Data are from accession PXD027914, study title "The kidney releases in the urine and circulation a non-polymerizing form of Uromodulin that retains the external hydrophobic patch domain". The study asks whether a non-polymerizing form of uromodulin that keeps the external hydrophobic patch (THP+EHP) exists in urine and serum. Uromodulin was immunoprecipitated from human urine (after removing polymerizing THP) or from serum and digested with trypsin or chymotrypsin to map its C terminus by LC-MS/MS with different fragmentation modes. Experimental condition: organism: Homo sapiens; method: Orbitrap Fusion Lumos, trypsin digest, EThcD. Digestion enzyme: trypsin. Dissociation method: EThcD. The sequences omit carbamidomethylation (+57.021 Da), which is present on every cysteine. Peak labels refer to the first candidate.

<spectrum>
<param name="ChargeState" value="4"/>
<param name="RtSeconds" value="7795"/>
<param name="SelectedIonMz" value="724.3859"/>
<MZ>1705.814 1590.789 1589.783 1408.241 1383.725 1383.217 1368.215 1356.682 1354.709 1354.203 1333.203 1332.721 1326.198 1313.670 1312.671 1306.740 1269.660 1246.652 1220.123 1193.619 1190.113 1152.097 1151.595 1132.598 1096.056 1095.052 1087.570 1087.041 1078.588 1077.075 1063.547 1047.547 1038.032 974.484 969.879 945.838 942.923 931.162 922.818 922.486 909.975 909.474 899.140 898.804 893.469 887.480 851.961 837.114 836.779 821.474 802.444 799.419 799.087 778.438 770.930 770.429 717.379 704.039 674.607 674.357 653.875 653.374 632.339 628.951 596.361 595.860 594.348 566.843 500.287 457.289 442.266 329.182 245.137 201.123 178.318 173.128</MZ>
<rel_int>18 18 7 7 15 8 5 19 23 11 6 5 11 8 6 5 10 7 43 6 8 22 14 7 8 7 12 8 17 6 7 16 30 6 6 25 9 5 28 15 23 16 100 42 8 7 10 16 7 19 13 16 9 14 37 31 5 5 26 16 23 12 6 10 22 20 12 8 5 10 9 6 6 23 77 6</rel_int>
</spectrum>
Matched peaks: 778.438 -> y14^2, 704.039 -> y18^3, 799.087 -> y21^3, 836.779 -> y22^3, 898.804 -> y23^3, 674.357 -> y23^4, 245.137 -> z3, 457.289 -> z5, 594.348 -> z6, 821.474 -> z8, 595.860 -> z11^2, 653.374 -> z12^2, 770.429 -> z14^2, 851.961 -> z15^2, 909.474 -> z16^2, 1047.547 -> z18^2, 1132.598 -> z20^2, 1190.113 -> z21^2, 1246.652 -> z22^2, 893.469 -> z23^3, 931.162 -> z24^3, 201.123 -> b2, 500.287 -> b4, 632.339 -> c5, 802.444 -> c7, 1078.588 -> c9, 1193.619 -> c10, 1356.682 -> c11, 1590.789 -> c13, 1705.814 -> c14, 1038.032 -> c17^2, 1095.052 -> c18^2, 1151.595 -> c19^2, 1220.123 -> c20^2, 1269.660 -> c21^2, 1326.198 -> c22^2, 1354.709 -> c23^2, 1383.217 -> c24^2, 922.486 -> c24^3, 1306.740 -> z12+1, 1589.783 -> c13-1, 173.128 -> a2, 596.361 -> z11^2 iso1, 674.607 -> y23^4 iso1, 770.930 -> z14^2 iso1, 799.419 -> y21^3 iso1, 837.114 -> y22^3 iso1, 899.140 -> y23^3 iso1, 909.975 -> z16^2 iso1, 922.818 -> c24^3 iso1, 1152.097 -> c19^2 iso1, 1383.725 -> c24^2 iso1
Best match: SIWLDLGYIDYHPDQIKNLHVIGGK (confidence 0.99)
Modifications: none; Elemental formula: C135H204N34O37; Calculated monoisotopic mass: 2893.5127 Da; Cleavages seen: 19 of 24; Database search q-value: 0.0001